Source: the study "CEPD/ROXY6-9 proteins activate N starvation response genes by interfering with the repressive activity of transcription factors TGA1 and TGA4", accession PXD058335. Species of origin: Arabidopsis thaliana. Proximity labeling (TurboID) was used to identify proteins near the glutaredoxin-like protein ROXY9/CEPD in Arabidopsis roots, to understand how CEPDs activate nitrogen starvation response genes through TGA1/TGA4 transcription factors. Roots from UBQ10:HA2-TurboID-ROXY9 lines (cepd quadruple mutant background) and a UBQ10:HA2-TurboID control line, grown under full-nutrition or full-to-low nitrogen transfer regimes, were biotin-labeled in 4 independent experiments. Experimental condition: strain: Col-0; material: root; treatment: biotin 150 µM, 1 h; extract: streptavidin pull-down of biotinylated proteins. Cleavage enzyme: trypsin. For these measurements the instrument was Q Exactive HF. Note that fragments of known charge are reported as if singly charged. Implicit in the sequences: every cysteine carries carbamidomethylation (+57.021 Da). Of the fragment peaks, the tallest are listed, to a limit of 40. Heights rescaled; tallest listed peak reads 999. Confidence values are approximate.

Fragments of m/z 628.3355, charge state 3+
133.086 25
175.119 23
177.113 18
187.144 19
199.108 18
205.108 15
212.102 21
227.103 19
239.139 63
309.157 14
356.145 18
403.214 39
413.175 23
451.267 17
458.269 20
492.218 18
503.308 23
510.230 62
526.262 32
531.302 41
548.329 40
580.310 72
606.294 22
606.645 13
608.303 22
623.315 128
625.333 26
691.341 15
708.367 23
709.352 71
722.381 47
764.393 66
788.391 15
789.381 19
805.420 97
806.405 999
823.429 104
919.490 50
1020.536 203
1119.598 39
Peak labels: 175.119 y_1 +R; 451.267 y_3 +IY; 580.310 y_4 +E; 709.352 y_5 +E; 806.405 y_6 +P; 919.490 y_7 +I; 1020.536 y_8 +T; 1119.598 y_9 +V; 239.139 b_2 +(fo)-IP; 764.393 b_7; 691.341 y_5-H2O; 788.391 y_6-H2O; 789.381 y_6-NH3; 199.108 internal PE-CO; 212.102 internal PN; 227.103 internal PE; 309.157 internal PPN; 356.145 internal PEE; 413.175 internal PNSN; 510.230 internal PPNSN; 526.262 internal PNSNL; 623.315 internal PPNSNL; 625.333 internal PNSNLV
Best hit: (fo)-IPPNSNLVTIPEEIYR - 0.85
Modified residues: formylation on the N-terminus; Chemical formula: C85H135N21O27; Mass error: +0.6 ppm; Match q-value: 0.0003; Observed mass: 1881.985 Da; Stretches of unproven order: I1-P2, P3-L7, I14-Y15